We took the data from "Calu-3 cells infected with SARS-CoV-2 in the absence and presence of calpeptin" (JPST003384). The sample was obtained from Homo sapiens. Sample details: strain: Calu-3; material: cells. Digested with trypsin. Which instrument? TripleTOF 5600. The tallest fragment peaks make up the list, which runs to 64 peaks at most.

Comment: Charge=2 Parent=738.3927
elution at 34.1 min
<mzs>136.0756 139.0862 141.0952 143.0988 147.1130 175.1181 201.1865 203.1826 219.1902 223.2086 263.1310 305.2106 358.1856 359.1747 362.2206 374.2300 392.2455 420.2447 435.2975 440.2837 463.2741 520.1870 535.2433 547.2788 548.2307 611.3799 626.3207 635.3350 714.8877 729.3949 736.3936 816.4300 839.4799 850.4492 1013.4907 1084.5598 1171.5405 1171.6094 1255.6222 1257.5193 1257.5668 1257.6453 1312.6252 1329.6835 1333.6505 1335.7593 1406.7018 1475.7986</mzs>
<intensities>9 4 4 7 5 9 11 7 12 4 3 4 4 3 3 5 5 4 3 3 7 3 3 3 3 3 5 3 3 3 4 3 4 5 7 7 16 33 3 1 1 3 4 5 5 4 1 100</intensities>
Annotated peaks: [(175.1181, "y1"), (736.3936, "y6"), (850.4492, "y7"), (1013.4907, "y8"), (1084.5598, "y9"), (392.2455, "b1"), (463.2741, "b2"), (729.3949, "parent-H2O²⁺"), (136.0756, "immonium Y"), (305.2106, "intact tag")]
Interpretation: [iTRAQ8plex]-SAYNVYVAER - confident
Modifications: an iTRAQ 8-plex tag on the N-terminus
Chemical formula: C59[13C]7H102N17[15N]O20
Calculated mass: 1474.7723 Da
Precursor error: -1.0 ppm
Matched intensity: 17%
Bonds covered: 5 of 9
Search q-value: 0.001
Protein: Transcription factor A, mitochondrial (TFAM, Q00059)
Organism: Homo sapiens
Stretches of unproven order: V5-E9